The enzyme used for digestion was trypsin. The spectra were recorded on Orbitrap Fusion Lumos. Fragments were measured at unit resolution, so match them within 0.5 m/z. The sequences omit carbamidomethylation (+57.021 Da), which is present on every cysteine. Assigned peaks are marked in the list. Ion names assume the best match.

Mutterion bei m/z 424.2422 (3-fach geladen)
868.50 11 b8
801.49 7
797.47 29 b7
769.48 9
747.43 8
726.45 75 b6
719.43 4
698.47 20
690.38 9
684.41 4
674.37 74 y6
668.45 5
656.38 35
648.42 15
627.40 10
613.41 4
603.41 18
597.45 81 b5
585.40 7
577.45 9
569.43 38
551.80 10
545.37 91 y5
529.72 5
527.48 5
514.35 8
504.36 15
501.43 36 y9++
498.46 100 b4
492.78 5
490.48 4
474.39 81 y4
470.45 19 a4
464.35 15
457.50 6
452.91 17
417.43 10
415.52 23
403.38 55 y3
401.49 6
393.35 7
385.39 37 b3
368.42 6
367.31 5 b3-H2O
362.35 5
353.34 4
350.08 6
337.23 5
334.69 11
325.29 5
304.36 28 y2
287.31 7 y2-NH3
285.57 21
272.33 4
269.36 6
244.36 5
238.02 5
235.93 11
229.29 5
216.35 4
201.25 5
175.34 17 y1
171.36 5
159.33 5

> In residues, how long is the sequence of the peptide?
11 residues.

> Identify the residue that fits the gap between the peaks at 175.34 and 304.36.
Observed 129.02, residue mass 129.04, matched to glutamate (E).

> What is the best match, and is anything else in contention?
IRDLVEAAVER, probability 99%

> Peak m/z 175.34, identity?
You are looking at y1 at m/z 175.34, which corresponds to the last residue (R), charge 1+.

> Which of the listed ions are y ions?
y1, y2, y3, y4, y5, y6 and y9.

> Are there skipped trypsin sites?
n = 1; after R2.